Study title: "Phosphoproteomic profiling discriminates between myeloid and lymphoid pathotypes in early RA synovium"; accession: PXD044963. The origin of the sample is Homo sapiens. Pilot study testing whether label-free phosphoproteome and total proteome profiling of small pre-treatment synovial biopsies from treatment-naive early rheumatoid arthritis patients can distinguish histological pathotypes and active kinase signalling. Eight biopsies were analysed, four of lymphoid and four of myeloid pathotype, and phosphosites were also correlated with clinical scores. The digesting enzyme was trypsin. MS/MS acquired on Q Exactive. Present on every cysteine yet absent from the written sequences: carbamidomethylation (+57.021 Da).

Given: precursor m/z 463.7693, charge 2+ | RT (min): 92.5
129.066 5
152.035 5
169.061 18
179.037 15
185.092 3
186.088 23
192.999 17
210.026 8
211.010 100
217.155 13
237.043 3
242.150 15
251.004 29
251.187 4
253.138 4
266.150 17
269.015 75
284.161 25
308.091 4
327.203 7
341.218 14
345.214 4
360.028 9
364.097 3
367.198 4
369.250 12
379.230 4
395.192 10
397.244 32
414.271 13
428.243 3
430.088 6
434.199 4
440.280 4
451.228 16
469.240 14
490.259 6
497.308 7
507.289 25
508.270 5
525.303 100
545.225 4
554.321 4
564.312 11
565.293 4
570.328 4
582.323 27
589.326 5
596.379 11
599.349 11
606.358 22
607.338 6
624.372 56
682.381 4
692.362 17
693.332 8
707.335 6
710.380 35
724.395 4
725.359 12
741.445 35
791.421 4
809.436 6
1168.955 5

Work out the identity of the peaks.
525.303 is internal PSVLQ, 624.372 is internal PSVLQV, 741.445 is y7, 710.380 is b7, 397.244 is internal PSVL, 582.323 is b6, 284.161 is internal PSV, 186.088 is b2, 169.061 is b2-NH3, 266.150 is internal PSV-H2O, 692.362 is b7-H2O, 451.228 is b5-H2O, 469.240 is b5, 341.218 is internal VLQ, 217.155 is y2, 564.312 is b6-H2O, 327.203 is y3-H2O, 565.293 is b6-NH3, 345.214 is y3

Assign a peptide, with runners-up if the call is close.
GQPSVLQVV
Reliability: 99%
Alternatives: -

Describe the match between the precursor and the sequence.
Calculated m/z: 463.7689; error: +0.8 ppm.

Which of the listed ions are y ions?
y2, y3 and y7.

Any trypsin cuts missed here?
None.

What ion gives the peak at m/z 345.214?
m/z 345.214 is labelled y3, which refers to the last 3 residues (QVV), charge 1+.